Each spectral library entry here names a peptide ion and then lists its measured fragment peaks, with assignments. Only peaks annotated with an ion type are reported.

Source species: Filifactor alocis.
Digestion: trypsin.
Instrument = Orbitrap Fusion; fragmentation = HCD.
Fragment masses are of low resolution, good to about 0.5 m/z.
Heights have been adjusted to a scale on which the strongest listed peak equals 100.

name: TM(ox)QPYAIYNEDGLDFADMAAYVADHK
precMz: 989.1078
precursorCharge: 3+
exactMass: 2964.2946
mz_values: [147.0,249.0,266.1,284.1,377.1,399.3,470.3,637.1,708.2,714.3,732.3,784.1,785.3,803.3,804.4,821.2,822.4,856.4,869.8,874.3,875.3,984.4,1005.3,1006.4,1073.0,1120.4,1129.6,1165.0,1191.4,1192.4,1246.7,1294.7,1342.4,1453.6]
intensity_values: [14,98,47,90,81,46,36,21,29,14,36,15,15,72,26,100,50,20,24,63,22,30,29,16,40,49,19,30,48,28,15,52,13,22]
annotation: ["y1","b2","y2-H2O","y2","b3","y3","y4","b5","b6","y6-H2O","y6","y14++","y7-H2O","y7","y7 isotope","b7","b7 isotope","y8-H2O","y16++","y8","y8 isotope","b8","y9","y9 isotope","y19++","y10","y20++","y21++","y11","y11 isotope","y22++","y23++","b11","y13"]
How sure: high, 99%

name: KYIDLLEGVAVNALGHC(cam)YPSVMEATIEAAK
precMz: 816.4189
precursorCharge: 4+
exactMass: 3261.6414
mz_values: [218.2,289.2,418.1,466.8,520.2,531.4,632.4,633.5,703.4,704.4,746.3,814.3,832.3,833.4,847.3,875.5,927.4,932.3,933.4,963.4,964.3,1009.2,1031.5,1062.5,1092.1,1101.2,1116.7,1141.7,1150.7,1194.5,1246.5,1247.5]
intensity_values: [10,12,12,11,21,25,38,17,76,18,15,14,92,30,10,16,23,54,16,74,51,82,52,18,100,65,41,35,45,9,23,18]
annotation: ["y2","y3","y4","b8++","b4","y5","y6","y6 isotope","y7","y7 isotope","b6","y8-H2O","y8","y8 isotope","b16++ or a7","b7","b17++","b8","b8 isotope","y9","y9 isotope","b18++","b9 or y19++","y10","b20-H2O++","b20++","y21++","b21-H2O++","b21++","y23++","y12","y12 isotope"]
How sure: high, 99%

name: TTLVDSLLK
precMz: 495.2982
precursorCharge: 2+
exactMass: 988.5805
mz_values: [147.1,175.1,203.0,260.2,298.1,316.2,397.2,415.3,416.3,460.3,461.2,575.3,576.3,656.3,674.4,675.5,787.4,788.5,888.5]
intensity_values: [19,65,45,12,29,8,8,12,3,32,7,45,15,5,86,15,100,34,13]
annotation: ["y1","a2","b2","y2","b3-H2O","b3","b4-H2O","b4","b4 isotope","y4","y4 isotope","y5","y5 isotope","y6-H2O","y6","y6 isotope","y7","y7 isotope","y8"]
How sure: high, 99%

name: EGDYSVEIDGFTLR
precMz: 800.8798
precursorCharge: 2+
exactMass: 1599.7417
mz_values: [159.0,169.0,175.2,187.0,284.1,288.1,302.1,389.2,437.1,447.1,465.1,534.2,552.2,593.4,594.3,633.2,708.2,709.3,762.3,821.4,822.3,950.3,951.4,1049.4,1050.4,1136.5,1137.4,1299.5,1300.6]
intensity_values: [4,8,9,3,26,6,30,18,8,16,3,10,6,36,18,8,43,9,7,49,21,100,49,48,40,61,36,15,8]
annotation: ["a2","b2-H2O","y1","b2","b3-H2O","y2","b3","y3","a4","b4-H2O","b4","b5-H2O","b5","y5","y5 isotope","b6-H2O","y6","y6 isotope","b7-H2O","y7","y7 isotope","y8","y8 isotope","y9","y9 isotope","y10","y10 isotope","y11","y11 isotope"]
How sure: high, 99%